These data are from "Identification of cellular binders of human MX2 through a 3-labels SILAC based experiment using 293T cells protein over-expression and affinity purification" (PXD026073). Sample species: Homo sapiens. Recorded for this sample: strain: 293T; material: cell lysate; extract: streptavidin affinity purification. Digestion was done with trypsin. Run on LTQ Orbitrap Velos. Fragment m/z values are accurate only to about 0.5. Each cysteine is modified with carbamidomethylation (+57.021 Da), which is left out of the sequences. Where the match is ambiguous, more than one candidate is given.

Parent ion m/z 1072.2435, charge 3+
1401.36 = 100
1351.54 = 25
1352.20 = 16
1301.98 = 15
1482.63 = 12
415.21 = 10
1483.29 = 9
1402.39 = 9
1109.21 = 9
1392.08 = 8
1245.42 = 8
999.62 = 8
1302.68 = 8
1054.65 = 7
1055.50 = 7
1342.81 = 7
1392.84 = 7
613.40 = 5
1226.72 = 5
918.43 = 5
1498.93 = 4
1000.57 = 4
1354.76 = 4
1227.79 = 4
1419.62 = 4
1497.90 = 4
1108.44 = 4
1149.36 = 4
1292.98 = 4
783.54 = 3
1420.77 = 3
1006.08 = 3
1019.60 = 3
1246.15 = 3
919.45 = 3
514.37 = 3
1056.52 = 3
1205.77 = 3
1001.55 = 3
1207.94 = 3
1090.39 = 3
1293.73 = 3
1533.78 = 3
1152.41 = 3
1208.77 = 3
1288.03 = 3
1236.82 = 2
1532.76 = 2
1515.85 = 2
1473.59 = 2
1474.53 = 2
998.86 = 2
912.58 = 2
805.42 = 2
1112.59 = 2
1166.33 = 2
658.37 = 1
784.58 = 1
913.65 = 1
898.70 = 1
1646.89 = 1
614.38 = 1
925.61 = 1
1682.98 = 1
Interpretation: ICLAEAFLTADTILNTLQNISEGLVVYPK[Label:13C(6)15N(2)]
Probability correct: 0.99
Modifications: a heavy SILAC label on K29; Molecular formula: C139[13C]6H236N32[15N]2O45S; Theoretical neutral mass: 3213.7087 Da; Mass error: +0.0 ppm; Share of listed intensity explained: 39%; Protein match: Adenylosuccinate lyase (ADSL, P30566); Species: Homo sapiens; Neutral mass: 3213.709 Da
Peak assignments: 415.21 (y3); 514.37 (y4); 613.40 (y5); 614.38 (y5 M+1); 658.37 (b6); 783.54 (y7); 784.58 (y7 M+1); 805.42 (b7); 912.58 (y8); 913.65 (y8 M+1); 918.43 (b8); 919.45 (b8 M+1); 999.62 (y9); 1000.57 (y9 M+1); 1019.60 (b9); 1149.36 (y21^2); 1226.72 (y11); 1227.79 (y11 M+1); 1245.42 (b23^2); 1301.98 (b24^2); 1351.54 (b25^2); 1354.76 (y12); 1392.08 (b26-18^2); 1419.62 (b13); 1420.77 (b13 M+1); 1482.63 (b27^2); 1532.76 (b14); 1533.78 (b14 M+1); 1646.89 (b15); 1682.98 (y15)